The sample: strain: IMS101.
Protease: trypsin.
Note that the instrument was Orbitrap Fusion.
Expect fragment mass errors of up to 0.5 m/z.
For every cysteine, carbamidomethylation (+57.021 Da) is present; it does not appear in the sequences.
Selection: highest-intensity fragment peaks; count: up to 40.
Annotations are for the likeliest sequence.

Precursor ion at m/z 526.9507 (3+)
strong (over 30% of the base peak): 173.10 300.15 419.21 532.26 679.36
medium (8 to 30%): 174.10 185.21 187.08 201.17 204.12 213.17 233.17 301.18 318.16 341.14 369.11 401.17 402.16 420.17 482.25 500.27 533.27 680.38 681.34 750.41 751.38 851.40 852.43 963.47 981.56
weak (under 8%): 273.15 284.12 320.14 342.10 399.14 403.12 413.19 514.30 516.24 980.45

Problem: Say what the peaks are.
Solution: 204.12 y2 | 318.16 y3 | 419.21 y4 | 532.26 y5 | 679.36 y6 | 750.41 y7 | 851.40 y8 | 980.45 y9 | 201.17 b2 | 500.27 b5 | 187.08 y2-NH3 | 300.15 y3-H2O | 401.17 y4-H2O | 402.16 y4-NH3 | 514.30 y5-H2O | 963.47 y9-NH3 | 369.11 b4-H2O | 173.10 a2 | 403.12 y4-NH3 M+1 | 420.17 y4 M+1 | 533.27 y5 M+1 | 680.38 y6 M+1 | 751.38 y7 M+1

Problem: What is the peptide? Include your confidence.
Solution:
1. SIGELVETAFITNGK (0.99)

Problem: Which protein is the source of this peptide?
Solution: PfkB (Tery_3284, Q10ZC8), residues 241 to 255.

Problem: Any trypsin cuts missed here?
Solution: Missed cleavages: none.

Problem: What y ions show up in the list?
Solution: y2, y3, y4, y5, y6, y7, y8 and y9.